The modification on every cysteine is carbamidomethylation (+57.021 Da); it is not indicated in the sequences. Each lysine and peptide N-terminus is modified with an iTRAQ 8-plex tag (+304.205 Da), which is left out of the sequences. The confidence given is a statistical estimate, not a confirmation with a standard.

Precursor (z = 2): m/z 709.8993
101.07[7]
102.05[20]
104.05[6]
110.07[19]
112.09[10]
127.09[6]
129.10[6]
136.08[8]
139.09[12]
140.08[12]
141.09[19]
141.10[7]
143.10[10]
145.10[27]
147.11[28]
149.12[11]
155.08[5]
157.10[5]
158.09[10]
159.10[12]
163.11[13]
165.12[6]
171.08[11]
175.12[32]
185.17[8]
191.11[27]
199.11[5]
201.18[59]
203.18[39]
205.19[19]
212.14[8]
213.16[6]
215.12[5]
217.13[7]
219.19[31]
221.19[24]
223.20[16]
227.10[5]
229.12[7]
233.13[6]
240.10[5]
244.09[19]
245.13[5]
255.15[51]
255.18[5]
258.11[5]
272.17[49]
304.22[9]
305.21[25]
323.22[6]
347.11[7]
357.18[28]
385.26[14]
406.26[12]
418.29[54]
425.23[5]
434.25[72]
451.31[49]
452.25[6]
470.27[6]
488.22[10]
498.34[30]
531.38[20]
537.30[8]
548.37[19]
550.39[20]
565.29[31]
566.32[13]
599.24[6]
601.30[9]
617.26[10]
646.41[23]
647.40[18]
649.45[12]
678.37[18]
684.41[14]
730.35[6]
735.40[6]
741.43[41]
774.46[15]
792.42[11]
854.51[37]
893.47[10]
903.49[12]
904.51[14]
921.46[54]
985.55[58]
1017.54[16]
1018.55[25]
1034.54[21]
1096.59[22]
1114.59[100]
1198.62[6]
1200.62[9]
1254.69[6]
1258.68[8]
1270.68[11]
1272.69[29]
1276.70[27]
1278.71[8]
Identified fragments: 102.05 [E immonium], 104.05 [M immonium], 112.09 [R-NH3 immonium], 158.09 [y_1-NH3], 175.12 [y_1], 244.09 [GGE internal], 255.15 [y_2-NH3], 272.17 [y_2], 357.18 [LGGE internal], 385.26 [y_3], 406.26 [a_1], 434.25 [b_1], 498.34 [y_4], 537.30 [a_2], 565.29 [b_2], 678.37 [b_3], 684.41 [y_6], 735.40 [b_4], 741.43 [y_7], 792.42 [b_5], 854.51 [y_8], 893.47 [a_6], 921.46 [b_6], 985.55 [y_9], 1034.54 [b_7]
Ranked matches:
- EMLGGEIIPR, 0.99
Modified residues: only the fixed ones
Formula: C55[13C]7H107N16[15N]O18S
Theoretical neutral mass: 1417.7906 Da
Matched intensity: 36%
Bond coverage: 9 of 9
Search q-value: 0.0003
Measured neutral mass: 1417.784 Da
Order not fixed by the main ion series: none

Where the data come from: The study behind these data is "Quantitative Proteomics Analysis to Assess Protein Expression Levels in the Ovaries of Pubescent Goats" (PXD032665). Sample origin: Capra hircus. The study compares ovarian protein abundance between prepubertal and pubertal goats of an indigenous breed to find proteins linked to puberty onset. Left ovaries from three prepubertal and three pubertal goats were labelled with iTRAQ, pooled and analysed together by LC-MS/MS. Digestion of the proteins employed trypsin. Measurements were performed with Q Exactive HF as the instrument.